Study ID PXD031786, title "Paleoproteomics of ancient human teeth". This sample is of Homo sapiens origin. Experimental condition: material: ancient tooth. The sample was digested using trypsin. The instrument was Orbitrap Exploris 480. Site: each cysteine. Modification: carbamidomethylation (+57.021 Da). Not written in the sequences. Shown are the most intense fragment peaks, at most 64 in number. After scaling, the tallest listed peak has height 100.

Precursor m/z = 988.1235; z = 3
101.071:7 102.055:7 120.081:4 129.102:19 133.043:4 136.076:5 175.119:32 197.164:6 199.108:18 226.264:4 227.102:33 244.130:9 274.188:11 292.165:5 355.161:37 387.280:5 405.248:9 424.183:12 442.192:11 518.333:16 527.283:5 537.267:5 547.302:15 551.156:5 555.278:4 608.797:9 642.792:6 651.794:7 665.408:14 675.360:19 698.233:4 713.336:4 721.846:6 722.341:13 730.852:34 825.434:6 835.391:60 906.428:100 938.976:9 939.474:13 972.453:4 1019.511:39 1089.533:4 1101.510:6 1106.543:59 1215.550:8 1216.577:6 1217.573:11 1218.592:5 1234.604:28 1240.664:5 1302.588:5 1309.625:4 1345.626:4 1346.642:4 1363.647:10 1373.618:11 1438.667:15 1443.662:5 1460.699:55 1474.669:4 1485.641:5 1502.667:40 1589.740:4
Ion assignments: {"y1 +R": 175.119, "y2 +V": 274.188, "y4 +CL": 547.302, "y5 +Q": 675.360, "y6 +C": 835.391, "y7 +A": 906.428, "y8 +L": 1019.511, "y9 +S": 1106.543, "y10 +Q": 1234.604, "y11 +E": 1363.647, "y12 +P": 1460.699, "y12²⁺": 730.852, "y13 +E": 1589.740, "b2 +KY": 292.165, "b3 +L": 405.248, "b4 +L": 518.333, "b5 +F": 665.408, "b6 +C": 825.434, "b8 +M(+15.99)E": 1101.510, "b9 +N": 1215.550, "b10 +S": 1302.588, "b10²⁺": 651.794, "b11 +A": 1373.618, "b12 +E": 1502.667, "y10-NH3": 1217.573, "y10-H2O²⁺": 608.797, "y11-H2O": 1345.626, "y12-NH3": 1443.662, "y12-H2O²⁺": 721.846, "y12-NH3²⁺": 722.341, "b10-H2O²⁺": 642.792, "b11-CH4SO": 1309.625, "b12-CH4SO": 1438.667, "b12-NH3": 1485.641, "a12": 1474.669, "int(EP-CO)": 199.108, "int(EP)": 227.102, "int(PEQ)": 355.161, "int(PEQS)": 442.192, "int(CM(+15.99)EN)": 551.156, "int(PEQSL)": 555.278, "imm(Q)": 101.071, "imm(E)": 102.055, "imm(F)": 120.081, "imm(C(cam))": 133.043, "imm(Y)": 136.076}
Suggested sequence: KYLLFCM(+15.99)ENSAEPEQSLACQCLVR - confident, 99%
Modified residues: oxidation on M7 | Chemical formula: C125H200N34O41S4 | Error: -0.2 ppm | Explained intensity: 87% | Protein match: Beta-lactoglobulin (LGB, P02754) | Position in protein: 117-140 | Species: Bos taurus | Neutral mass: 2961.349 Da | Order not shown by the fragments: K1-Y2, M7-E8, C21-L22